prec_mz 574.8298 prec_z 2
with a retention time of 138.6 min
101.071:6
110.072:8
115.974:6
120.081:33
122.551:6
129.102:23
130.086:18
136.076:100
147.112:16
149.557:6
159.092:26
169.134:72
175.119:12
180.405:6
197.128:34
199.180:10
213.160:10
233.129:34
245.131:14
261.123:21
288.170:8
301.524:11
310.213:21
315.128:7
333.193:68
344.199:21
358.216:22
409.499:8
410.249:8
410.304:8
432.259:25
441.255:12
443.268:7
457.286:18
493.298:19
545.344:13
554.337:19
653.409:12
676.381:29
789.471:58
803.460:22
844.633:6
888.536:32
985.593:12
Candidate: YPVLMLVWK
P(correct): 99%
Molecular formula: C58H89N11O11S
Calculated mass: 1147.6464 Da
Share of listed intensity explained: 79%
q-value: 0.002
Protein: Omega-crystallin (DPMN_137936, A0A9D4G6D6)
Protein positions: 162-170
Precursor neutral mass: 1147.645 Da
Cleavage: one end was not made by the enzyme
Matched peaks:
m/z 147.112: y1
m/z 333.193: y2
m/z 432.259: y3
m/z 545.344: y4
m/z 676.381: y5
m/z 789.471: y6
m/z 888.536: y7
m/z 985.593: y8
m/z 493.298: y8²⁺
m/z 261.123: b2
m/z 129.102: y1-H2O
m/z 130.086: y1-NH3
m/z 233.129: a2
m/z 169.134: int. PV-CO
m/z 197.128: int. PV
m/z 213.160: int. VL
m/z 245.131: int. LM
m/z 310.213: int. PVL
m/z 344.199: int. VLM
m/z 358.216: int. LML
m/z 441.255: int. PVLM
m/z 457.286: int. VLML
m/z 554.337: int. PVLML
m/z 136.076: imm. Y
m/z 159.092: imm. W

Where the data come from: Sampled organism(s): Dreissena rostriformis bugensis. Experimental condition: material: digestive gland. For digestion, trypsin was used. Acquisition was done on Q Exactive HF-X.